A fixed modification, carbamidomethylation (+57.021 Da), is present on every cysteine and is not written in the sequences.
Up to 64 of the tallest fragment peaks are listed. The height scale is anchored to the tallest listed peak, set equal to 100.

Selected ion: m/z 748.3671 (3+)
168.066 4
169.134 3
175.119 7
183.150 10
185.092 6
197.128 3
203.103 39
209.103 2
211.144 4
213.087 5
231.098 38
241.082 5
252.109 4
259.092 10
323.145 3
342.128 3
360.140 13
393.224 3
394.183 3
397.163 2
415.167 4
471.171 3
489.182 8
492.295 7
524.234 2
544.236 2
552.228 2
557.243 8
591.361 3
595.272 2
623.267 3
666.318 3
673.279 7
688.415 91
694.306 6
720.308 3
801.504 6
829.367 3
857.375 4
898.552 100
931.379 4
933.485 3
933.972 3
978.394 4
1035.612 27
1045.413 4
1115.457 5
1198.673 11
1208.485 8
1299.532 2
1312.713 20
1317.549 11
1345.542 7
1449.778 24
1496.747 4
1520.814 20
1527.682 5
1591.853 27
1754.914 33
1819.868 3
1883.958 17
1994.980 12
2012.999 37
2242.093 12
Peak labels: 175.119 is y1, 393.224 is y3, 492.295 is y4, 591.361 is y5, 688.415 is y6, 801.504 is y7, 898.552 is y8, 1035.612 is y9, 1198.673 is y10, 1312.713 is y11, 1449.778 is y12, 1520.814 is y13, 1591.853 is y14, 1754.914 is y15, 1883.958 is y16, 2012.999 is y17, 231.098 is b2, 360.140 is b3, 489.182 is b4, 931.379 is b8, 1208.485 is b10, 1345.542 is b11, 673.279 is b11 2+, 933.485 is y16-H2O 2+, 933.972 is y16-NH3 2+, 1994.980 is y17-H2O, 213.087 is b2-H2O, 342.128 is b3-H2O, 471.171 is b4-H2O, 203.103 is a2, 1317.549 is a11, 169.134 is internal PV-CO, 183.150 is internal PL-CO, 197.128 is internal PV, 209.103 is internal AH, 211.144 is internal PL, 241.082 is internal EE-H2O, 252.109 is internal HN, 259.092 is internal EE, 323.145 is internal AHN, 394.183 is internal AAHN, 552.228 is internal HNYH
ID: TEEEYAAHNYHPLPVVFAR, firm, 99%
Mods: none | Calculated monoisotopic mass: 2242.0807 Da | Precursor error: -0.6 ppm | Share of listed intensity explained: 88% | Backbone bonds with an ion: 16 of 18 | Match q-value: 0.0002 | Protein: Ornithine aminotransferase (BJF96_g1823, A0A2J8F4Y4) | Taxon: Verticillium dahliae | Order not shown by the fragments: T1-E2, F17-A18

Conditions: The sample is from Verticillium dahliae JR2. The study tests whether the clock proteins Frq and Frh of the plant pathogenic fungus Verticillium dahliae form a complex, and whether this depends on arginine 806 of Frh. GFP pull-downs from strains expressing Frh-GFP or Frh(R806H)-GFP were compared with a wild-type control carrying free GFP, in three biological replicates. Sample conditions: strain: JR2; material: mycelium; medium: simulated xylem medium; time: 2 days; extract: GFP pull-down eluate. Enzyme used for proteolysis: trypsin. Acquisition was done on Q Exactive HF. Peaks come from MaxQuant's processed lists, in which most multiply charged fragments are given as 1+.